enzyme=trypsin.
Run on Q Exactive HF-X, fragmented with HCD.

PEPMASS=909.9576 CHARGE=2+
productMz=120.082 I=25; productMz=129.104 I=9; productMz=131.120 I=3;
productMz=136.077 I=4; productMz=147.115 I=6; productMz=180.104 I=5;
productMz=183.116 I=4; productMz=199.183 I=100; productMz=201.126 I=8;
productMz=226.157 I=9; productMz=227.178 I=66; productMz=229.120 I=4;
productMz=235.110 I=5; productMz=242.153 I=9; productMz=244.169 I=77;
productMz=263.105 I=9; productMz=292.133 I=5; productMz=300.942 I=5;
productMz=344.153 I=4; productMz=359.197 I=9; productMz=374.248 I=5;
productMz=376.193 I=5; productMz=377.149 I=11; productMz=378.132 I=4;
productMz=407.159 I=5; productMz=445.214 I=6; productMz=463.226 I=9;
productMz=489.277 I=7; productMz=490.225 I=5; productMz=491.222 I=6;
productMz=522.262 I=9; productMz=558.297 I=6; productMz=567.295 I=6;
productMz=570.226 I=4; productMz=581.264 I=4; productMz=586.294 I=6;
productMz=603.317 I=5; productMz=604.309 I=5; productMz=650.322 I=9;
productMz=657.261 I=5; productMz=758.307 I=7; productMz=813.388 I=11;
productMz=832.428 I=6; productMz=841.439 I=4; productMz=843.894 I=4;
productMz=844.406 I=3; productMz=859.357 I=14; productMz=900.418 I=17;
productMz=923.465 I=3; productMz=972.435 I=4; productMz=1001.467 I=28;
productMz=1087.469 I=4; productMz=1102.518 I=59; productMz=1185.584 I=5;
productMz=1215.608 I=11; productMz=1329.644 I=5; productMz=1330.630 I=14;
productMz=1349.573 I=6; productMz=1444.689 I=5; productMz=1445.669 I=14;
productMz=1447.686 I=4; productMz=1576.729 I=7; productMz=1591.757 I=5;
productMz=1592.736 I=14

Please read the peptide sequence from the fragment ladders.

The uncharged mass of the precursor at m/z 909.9576 (2+) is 1817.901 Da.

y series, C-terminal residue first, counted from water plus a proton (19.018):
y1 147.115: +128.097 = K
y2 244.169: +97.054 = P
y3 359.197: +115.028 = D
y4 522.262: +163.065 = Y
y5 650.322: +128.060 = Q
y6 813.388: +163.066 = Y
y7 900.418: +87.030 = S
y8 1001.467: +101.049 = T
y9 1102.518: +101.051 = T
y10 1215.608: +113.090 = L/I
y11 1330.630: +115.022 = perhaps D
y12 1445.669: +115.039 = D
y13 1592.736: +147.067 = F
From the last y ion to the intact peptide (MH+): 226.17 = perhaps L/I + L/I

Reading from the N-terminal end, the b series starts at a proton (1.007):
b2 227.178: +226.171 = perhaps L/I + L/I
b3 374.248: +147.070 = F
b4 489.277: +115.029 = D
b5 604.309: +115.032 = perhaps D

Combined: <226.171>FD<115.032>LTTSYQYDPK. These steps give only the mass of each gap. L = Leu or Ile.

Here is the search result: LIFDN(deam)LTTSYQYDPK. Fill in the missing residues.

- LI: calculated 226.168, observed 226.171
- N(deam): calculated 115.027, observed 115.032
Peptide mass: 1817.872 Da (calculated).

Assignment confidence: very high
Fragment ions:
120.082 → imm(F)
129.104 → y1-H2O
136.077 → imm(Y)
147.115 → y1
199.183 → a2
201.126 → internal N(deam)L-CO
226.157 → y2-H2O
227.178 → b2
229.120 → internal N(deam)L
235.110 → internal FD-CO
244.169 → y2
263.105 → internal FD
292.133 → internal YQ
344.153 → internal DN(deam)L
359.197 → y3
374.248 → b3
376.193 → internal IFD
378.132 → internal FDN(deam)
407.159 → internal QYD
489.277 → b4
491.222 → internal IFDN(deam)
522.262 → y4
570.226 → internal YQYD
586.294 → b5-H2O
604.309 → b5
650.322 → y5
813.388 → y6
844.406 → y14-H2O^2
900.418 → y7
1001.467 → y8
1102.518 → y9
1215.608 → y10
1330.630 → y11
1445.669 → y12
1592.736 → y13